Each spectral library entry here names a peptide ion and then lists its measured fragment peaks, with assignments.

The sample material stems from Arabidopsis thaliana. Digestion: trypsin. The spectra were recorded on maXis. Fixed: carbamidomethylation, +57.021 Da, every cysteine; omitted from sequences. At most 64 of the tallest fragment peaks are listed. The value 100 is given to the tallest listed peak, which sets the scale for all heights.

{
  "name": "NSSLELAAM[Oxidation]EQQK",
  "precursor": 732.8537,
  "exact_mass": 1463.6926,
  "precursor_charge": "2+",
  "moz": [215.140, 239.113, 256.132, 258.143, 271.103, 286.150, 308.172, 312.164, 331.159, 359.173, 363.205, 367.157, 382.171, 384.188, 390.207, 403.234, 426.203, 448.293, 455.250, 476.178, 476.286, 492.226, 514.269, 527.291, 531.246, 532.266, 542.325, 544.276, 569.283, 599.217, 608.339, 639.382, 641.324, 672.403, 673.860, 679.308, 685.344, 688.366, 699.347, 712.400, 715.340, 716.376, 716.836, 730.330, 730.366, 730.411, 730.466, 735.362, 736.438, 750.342, 757.375, 757.381, 776.333, 803.380, 821.380, 852.443, 871.472, 877.375, 934.462, 936.465, 999.511, 1063.514, 1064.501, 1067.496],
  "abundance": [6, 5, 5, 8, 24, 8, 6, 18, 7, 5, 5, 6, 6, 10, 5, 8, 8, 7, 9, 6, 5, 16, 8, 5, 8, 9, 16, 7, 5, 6, 8, 11, 5, 65, 6, 9, 7, 8, 10, 46, 8, 5, 7, 13, 12, 18, 6, 7, 100, 29, 8, 14, 5, 6, 52, 5, 10, 5, 22, 7, 6, 12, 8, 5],
  "label": ["", "", "", "y2-NH3", "b3-H2O", "", "", "", "", "", "", "y6-NH3++", "", "b4-H2O", "", "y3", "", "", "", "internal-AM[Oxidation]EQ", "", "", "y4-H2O", "", "b5", "y4", "", "", "", "", "", "", "", "", "", "y5", "", "", "", "", "", "", "", "", "", "", "", "", "", "y6", "", "y7-CH4SO", "", "y7-H2O", "y7", "", "", "", "y8", "", "y9-CH4SO", "y9", "", ""]
}
Confidence: firm

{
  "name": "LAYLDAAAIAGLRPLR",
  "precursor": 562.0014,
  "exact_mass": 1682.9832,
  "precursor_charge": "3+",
  "moz": [227.102, 227.176, 229.117, 238.151, 238.775, 243.135, 249.162, 254.147, 256.168, 258.106, 261.157, 270.667, 276.163, 278.159, 288.142, 298.111, 300.158, 303.175, 342.200, 346.176, 348.191, 351.125, 360.227, 364.147, 371.192, 385.257, 390.191, 392.176, 404.201, 430.691, 483.815, 513.267, 519.325, 531.290, 533.274, 535.264, 543.292, 554.851, 560.309, 588.789, 612.364, 628.387, 656.297, 659.898, 668.907, 678.389, 694.437, 711.458, 718.392, 740.477, 750.349, 750.439, 754.372, 765.467, 768.904, 782.503, 785.956, 842.459, 875.459, 878.559, 897.411, 899.416, 949.595, 966.623],
  "abundance": [5, 9, 4, 4, 4, 5, 12, 5, 4, 9, 5, 4, 6, 4, 4, 4, 5, 8, 5, 3, 14, 4, 4, 4, 6, 10, 10, 8, 4, 5, 13, 3, 5, 4, 7, 5, 6, 39, 6, 10, 100, 5, 3, 4, 69, 6, 5, 4, 5, 4, 11, 60, 3, 16, 4, 3, 36, 3, 6, 9, 16, 6, 8, 7],
  "label": ["", "", "internal-LD", "", "", "", "", "", "internal-AAI", "", "", "", "", "", "", "", "internal-LDA", "", "", "", "b3", "", "", "", "internal-LDAA", "y3", "", "", "", "", "y9++", "", "y10++", "", "", "", "", "y11++", "", "", "y12++", "", "", "y13-H2O++", "y13++", "", "y6-NH3", "y6", "", "", "", "y14++", "", "y7-NH3", "", "y7", "y15++", "", "", "y8-NH3", "", "", "y9-NH3", "y9"]
}
Confidence: firm

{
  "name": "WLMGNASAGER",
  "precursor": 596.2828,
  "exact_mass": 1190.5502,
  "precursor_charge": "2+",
  "moz": [215.101, 235.074, 255.151, 272.175, 300.172, 330.182, 333.152, 373.172, 376.160, 395.159, 397.162, 398.202, 414.184, 420.155, 442.276, 445.189, 445.237, 451.218, 457.192, 459.702, 459.726, 472.703, 474.218, 481.235, 504.230, 509.223, 519.248, 520.166, 523.235, 530.782, 532.279, 556.748, 590.289, 591.293, 593.309, 599.323, 609.310, 613.332, 626.289, 655.243, 660.333, 669.286, 703.360, 704.330, 728.344, 733.355, 741.320, 761.351, 797.390, 799.406, 809.420, 809.458, 824.381, 844.384, 869.410, 875.379, 892.394, 913.368, 962.446, 980.443, 987.295, 996.403, 998.445, 1005.476],
  "abundance": [6, 8, 24, 44, 14, 8, 10, 6, 7, 9, 6, 6, 6, 6, 6, 6, 7, 9, 6, 7, 8, 8, 7, 6, 7, 8, 27, 7, 6, 12, 7, 7, 6, 11, 8, 11, 6, 7, 18, 6, 8, 9, 6, 10, 6, 6, 8, 42, 6, 9, 9, 6, 6, 7, 6, 8, 100, 14, 7, 8, 6, 13, 6, 24],
  "label": ["", "", "", "a2", "b2", "", "", "", "", "", "", "", "", "", "", "", "", "", "", "", "", "", "", "", "", "", "y5", "", "", "", "", "", "y6", "", "", "", "", "", "", "", "", "", "", "y7", "", "", "", "y8", "", "", "", "", "", "", "", "", "y9", "", "", "", "", "", "", "y10"]
}
Confidence: firm

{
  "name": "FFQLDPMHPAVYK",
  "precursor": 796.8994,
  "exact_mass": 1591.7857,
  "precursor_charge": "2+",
  "moz": [242.149, 267.148, 292.130, 295.143, 310.174, 329.185, 339.164, 357.176, 362.200, 366.163, 379.211, 381.162, 389.183, 423.202, 471.744, 504.245, 506.255, 521.255, 525.258, 526.183, 540.274, 544.772, 553.274, 577.333, 596.306, 605.313, 633.310, 634.336, 640.822, 649.826, 651.314, 678.333, 678.819, 684.350, 689.313, 723.361, 733.376, 743.342, 747.339, 760.451, 766.360, 780.397, 782.366, 793.383, 794.349, 794.918, 799.310, 799.404, 814.370, 874.424, 874.462, 888.514, 904.079, 942.481, 969.471, 975.449, 978.471, 1057.509, 1089.590, 1170.593, 1190.637, 1281.630, 1283.623, 1298.637],
  "abundance": [7, 9, 8, 18, 9, 8, 6, 13, 5, 6, 5, 6, 6, 37, 6, 7, 7, 12, 7, 9, 6, 6, 6, 43, 7, 8, 7, 7, 26, 6, 11, 8, 8, 6, 6, 8, 9, 6, 11, 6, 7, 7, 6, 7, 87, 13, 5, 11, 6, 6, 19, 13, 8, 100, 13, 6, 5, 45, 11, 30, 14, 6, 12, 7],
  "label": ["internal-QL", "a2", "", "b2", "y2", "", "", "internal-QLD", "", "", "", "", "", "b3", "y8++", "internal-FQLD", "", "", "", "", "", "", "", "y5", "", "", "b5-H2O", "", "y11-H2O++", "y11++", "b5", "", "", "", "", "y12++", "", "", "", "", "", "", "", "", "", "", "", "", "", "", "", "", "", "y8", "", "", "", "y9", "", "y10", "", "y11-NH3", "b11", "y11"]
}
Confidence: firm

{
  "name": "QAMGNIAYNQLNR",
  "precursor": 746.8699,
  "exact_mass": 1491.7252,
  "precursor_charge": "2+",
  "moz": [242.132, 254.147, 272.172, 302.108, 306.128, 309.128, 314.121, 324.164, 331.142, 341.218, 347.227, 387.180, 397.206, 403.205, 405.160, 423.235, 440.157, 470.221, 477.703, 484.202, 485.181, 496.248, 510.284, 515.174, 520.255, 538.260, 548.288, 564.264, 568.254, 586.280, 598.270, 613.305, 617.319, 626.315, 644.348, 646.344, 691.336, 693.352, 709.380, 714.377, 729.375, 732.359, 737.870, 743.812, 744.389, 744.437, 750.412, 777.426, 800.430, 807.408, 813.443, 874.448, 878.445, 915.477, 966.438, 972.405, 991.529, 1028.511, 1037.456, 1090.551, 1101.445, 1150.536, 1163.604, 1293.642],
  "abundance": [2, 2, 2, 2, 3, 2, 2, 6, 4, 2, 3, 2, 3, 3, 3, 3, 2, 3, 2, 2, 3, 3, 2, 2, 3, 2, 2, 3, 2, 2, 5, 2, 2, 3, 7, 2, 2, 2, 2, 37, 3, 2, 11, 3, 35, 100, 16, 3, 3, 10, 2, 2, 19, 2, 2, 4, 5, 3, 2, 4, 2, 2, 4, 8],
  "label": ["", "", "", "", "", "", "", "", "b3", "", "", "", "", "", "", "", "", "", "", "", "b5-NH3", "", "", "", "", "", "", "", "", "", "", "", "", "", "y5", "", "", "", "", "", "", "", "precursor-H2O++", "", "", "", "", "", "", "y6", "", "", "y7", "", "", "", "y8", "", "", "", "", "", "", "y11"]
}
Confidence: firm